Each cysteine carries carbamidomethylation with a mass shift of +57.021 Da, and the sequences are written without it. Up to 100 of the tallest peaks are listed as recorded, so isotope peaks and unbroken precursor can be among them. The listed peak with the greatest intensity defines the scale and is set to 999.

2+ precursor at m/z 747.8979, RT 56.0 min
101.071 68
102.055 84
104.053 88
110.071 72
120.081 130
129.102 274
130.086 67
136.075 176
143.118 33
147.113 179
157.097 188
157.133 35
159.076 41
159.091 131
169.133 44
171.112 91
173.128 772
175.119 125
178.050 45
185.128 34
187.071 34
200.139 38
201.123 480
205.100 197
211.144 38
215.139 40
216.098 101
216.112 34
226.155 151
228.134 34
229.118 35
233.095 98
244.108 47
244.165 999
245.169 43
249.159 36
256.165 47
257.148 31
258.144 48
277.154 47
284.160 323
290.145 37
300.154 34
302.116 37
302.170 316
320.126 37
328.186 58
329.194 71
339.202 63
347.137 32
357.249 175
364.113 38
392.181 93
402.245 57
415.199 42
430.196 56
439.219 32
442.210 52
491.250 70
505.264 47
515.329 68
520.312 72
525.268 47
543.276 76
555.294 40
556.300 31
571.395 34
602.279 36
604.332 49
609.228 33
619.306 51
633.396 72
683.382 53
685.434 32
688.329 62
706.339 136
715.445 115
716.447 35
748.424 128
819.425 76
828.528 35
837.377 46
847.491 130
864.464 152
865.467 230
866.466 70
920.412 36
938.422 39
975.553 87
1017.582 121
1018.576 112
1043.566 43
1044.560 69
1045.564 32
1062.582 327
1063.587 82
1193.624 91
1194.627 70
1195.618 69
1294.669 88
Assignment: SLTMSQVDLYIPK
Probability: 0.99
Could also be: nothing close
Precursor error: +0.9 ppm
Cleavages seen: 10 of 12
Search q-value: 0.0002
Order taken from the database: S1-L2, V7-D8
Ion assignments: 101.071 is imm(Q), 104.053 is imm(M), 129.102 is y1-H2O, 130.086 is y1-NH3, 136.075 is imm(Y), 147.113 is y1, 173.128 is a2, 200.139 is int(QV-CO), 201.123 is b2, 205.100 is int(TM-CO), 211.144 is int(IP), 215.139 is int(LT), 216.098 is int(SQ), 226.155 is y2-H2O, 228.134 is int(QV), 229.118 is int(DL), 233.095 is int(TM), 244.165 is y2, 245.169 is y2 13C, 249.159 is int(LY-CO), 277.154 is int(LY), 284.160 is b3-H2O, 302.116 is int(TMS-H2O), 302.170 is b3, 320.126 is int(TMS), 328.186 is int(VDL), 347.137 is int(MSQ), 357.249 is y3, 392.181 is int(DLY), 415.199 is b4-H2O, 430.196 is int(SQVD), 491.250 is int(VDLY), 505.264 is int(DLYI), 520.312 is y4, 633.396 is y5, 847.491 is y7, 975.553 is y8, 1062.582 is y9, 1063.587 is y9 13C, 1193.624 is y10, 1194.627 is y10 13C, 1294.669 is y11

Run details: The proteins were cleaved with trypsin. Instrument of acquisition: Q Exactive HF-X.